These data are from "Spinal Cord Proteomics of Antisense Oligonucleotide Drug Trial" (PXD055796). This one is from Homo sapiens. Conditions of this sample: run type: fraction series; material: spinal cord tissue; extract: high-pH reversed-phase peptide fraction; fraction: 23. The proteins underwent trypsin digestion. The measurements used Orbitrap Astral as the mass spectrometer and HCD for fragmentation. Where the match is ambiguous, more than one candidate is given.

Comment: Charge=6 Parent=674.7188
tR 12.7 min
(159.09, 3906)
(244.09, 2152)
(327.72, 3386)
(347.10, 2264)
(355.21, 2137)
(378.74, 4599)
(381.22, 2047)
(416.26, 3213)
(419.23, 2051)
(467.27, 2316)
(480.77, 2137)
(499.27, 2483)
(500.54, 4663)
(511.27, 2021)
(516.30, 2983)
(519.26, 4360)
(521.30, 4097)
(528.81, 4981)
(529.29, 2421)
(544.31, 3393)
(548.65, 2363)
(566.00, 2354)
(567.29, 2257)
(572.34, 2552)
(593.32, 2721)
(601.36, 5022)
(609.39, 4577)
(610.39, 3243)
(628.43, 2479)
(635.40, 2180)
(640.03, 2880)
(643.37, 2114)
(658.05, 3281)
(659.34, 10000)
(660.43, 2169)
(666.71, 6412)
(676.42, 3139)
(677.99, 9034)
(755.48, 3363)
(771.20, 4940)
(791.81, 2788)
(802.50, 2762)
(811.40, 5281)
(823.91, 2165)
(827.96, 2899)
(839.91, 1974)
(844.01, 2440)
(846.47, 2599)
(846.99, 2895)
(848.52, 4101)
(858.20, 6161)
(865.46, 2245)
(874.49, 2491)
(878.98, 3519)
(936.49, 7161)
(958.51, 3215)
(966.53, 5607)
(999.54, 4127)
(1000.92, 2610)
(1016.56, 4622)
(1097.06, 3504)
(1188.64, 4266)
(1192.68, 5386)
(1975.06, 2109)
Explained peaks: 416.26 y4, 659.34 y7 +GGE, 966.53 y16^2+, 327.72 b3^2+ +[TMTpro]-VHL, 755.48 b4 +T, 548.65 b9^3+, 572.34 b10^3+ +A, 643.37 b12^3+ +VN, 1000.92 b19^3+, 159.09 immonium W
Best candidate: [TMTpro]-VHLTPEEK[TMTpro]TAVNALWGK[TMTpro]VNVDAVGGEALGR
Match confidence: 0.90
Calculated mass: 4042.2785 Da | Matched intensity: 17% | Protein match: Hemoglobin subunit delta (HBD, P02042) | Position in protein: 2-31 | Precursor neutral mass: 4042.269 Da